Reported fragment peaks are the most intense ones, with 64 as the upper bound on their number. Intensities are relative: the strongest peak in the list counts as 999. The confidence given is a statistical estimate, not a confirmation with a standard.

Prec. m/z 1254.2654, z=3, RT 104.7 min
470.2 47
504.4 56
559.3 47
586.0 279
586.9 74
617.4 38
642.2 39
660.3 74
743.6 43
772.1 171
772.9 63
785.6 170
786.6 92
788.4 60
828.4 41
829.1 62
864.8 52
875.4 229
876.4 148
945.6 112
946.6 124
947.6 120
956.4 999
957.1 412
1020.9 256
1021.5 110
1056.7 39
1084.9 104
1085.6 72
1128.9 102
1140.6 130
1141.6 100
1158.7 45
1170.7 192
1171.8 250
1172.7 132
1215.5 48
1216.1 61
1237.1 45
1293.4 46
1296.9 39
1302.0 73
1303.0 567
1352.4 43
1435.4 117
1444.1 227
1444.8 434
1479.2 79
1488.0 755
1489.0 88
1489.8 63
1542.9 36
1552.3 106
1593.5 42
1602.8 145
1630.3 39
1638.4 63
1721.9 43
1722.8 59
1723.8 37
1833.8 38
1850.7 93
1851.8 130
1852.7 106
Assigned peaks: [(470.2, "b_5-H2O"), (504.4, "y_3"), (559.3, "b_6"), (586.0, "y_10++"), (617.4, "y_4"), (642.2, "b_7-H2O"), (660.3, "b_7"), (743.6, "y_15++"), (772.1, "y_16++"), (785.6, "y_6"), (786.6, "y_6 13C"), (788.4, "b_8"), (828.4, "y_17++"), (875.4, "b_9"), (876.4, "b_9 13C"), (945.6, "y_7"), (956.4, "y_20++"), (1020.9, "y_21++"), (1084.9, "y_23++"), (1140.6, "b_12-H2O"), (1141.6, "b_12-H2O 13C"), (1158.7, "b_12"), (1170.7, "y_10"), (1171.8, "y_25++"), (1302.0, "y_28++"), (1444.1, "y_31++"), (1542.9, "y_16"), (1721.9, "b_19"), (1833.8, "b_20-NH3"), (1850.7, "b_20"), (1851.8, "b_20 13C")]
Peptide call: [Acetyl]-AESSAATQSPSVSSSSSGAEPSALGGGGGSPGAC[Carbamidomethyl]PALGAK[TMT6plex] (0.90)
Modified residues: acetylation on the N-terminus, carbamidomethylation on C34 and a TMT 6/10/11-plex tag on K40
Theoretical neutral mass: 3759.7696 Da
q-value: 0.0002
Measured neutral mass: 3759.774 Da
Order taken from the database: A1-A6, P10-V12, G18-A19, P21-A23, G26-S30, P31-A33, P35-A36, G38-K40

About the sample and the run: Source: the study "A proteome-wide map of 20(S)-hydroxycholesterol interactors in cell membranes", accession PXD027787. The sample derives from Mus musculus. Recorded for this sample: strain: NIH3T3; material: cell lysate; extract: biotinylated 20(S)-hydroxycholesterol probe pulldown; method: TMT6plex labelling, real-time search. Proteins were subjected to digestion with trypsin. The peptide ions were fragmented by CID. The fragment scans are low resolution (about ±0.5 m/z).